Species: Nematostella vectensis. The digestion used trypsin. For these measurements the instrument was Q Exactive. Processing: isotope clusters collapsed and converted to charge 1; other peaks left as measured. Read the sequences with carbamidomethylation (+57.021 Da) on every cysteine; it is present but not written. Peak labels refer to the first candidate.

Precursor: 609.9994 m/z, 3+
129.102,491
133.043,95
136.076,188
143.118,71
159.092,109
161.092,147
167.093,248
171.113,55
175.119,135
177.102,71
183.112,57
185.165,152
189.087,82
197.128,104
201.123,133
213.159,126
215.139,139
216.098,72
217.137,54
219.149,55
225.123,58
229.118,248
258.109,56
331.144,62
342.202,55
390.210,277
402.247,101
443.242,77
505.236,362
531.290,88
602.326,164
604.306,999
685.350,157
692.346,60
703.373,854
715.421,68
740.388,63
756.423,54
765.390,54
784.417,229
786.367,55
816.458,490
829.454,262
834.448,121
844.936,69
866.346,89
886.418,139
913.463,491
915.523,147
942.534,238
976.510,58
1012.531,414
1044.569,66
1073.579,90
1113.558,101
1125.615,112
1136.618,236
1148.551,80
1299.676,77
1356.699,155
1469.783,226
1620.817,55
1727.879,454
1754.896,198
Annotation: 143.12 -> a2, 171.11 -> b2, 175.12 -> y1, 185.17 -> internal VL-CO, 201.12 -> internal VE-CO, 213.16 -> internal VL, 216.10 -> internal NT, 229.12 -> internal VE, 258.11 -> internal EQ, 342.20 -> internal EVL, 390.21 -> y3, 505.24 -> y4, 604.31 -> y5, 685.35 -> b6, 703.37 -> y6, 756.42 -> a7, 765.39 -> y13++, 784.42 -> b7, 816.46 -> y7, 913.46 -> b8, 915.52 -> y8, 1012.53 -> b9, 1044.57 -> y9, 1125.62 -> b10
ID: LGKEEQVEVLVVDNTR (confidence 0.99)
Modifications: none
Theoretical neutral mass: 1826.9738 Da
Intensity explained: 52%
Bond coverage: 11 of 15
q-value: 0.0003
Taxon: Nematostella vectensis
Neutral mass: 1826.976 Da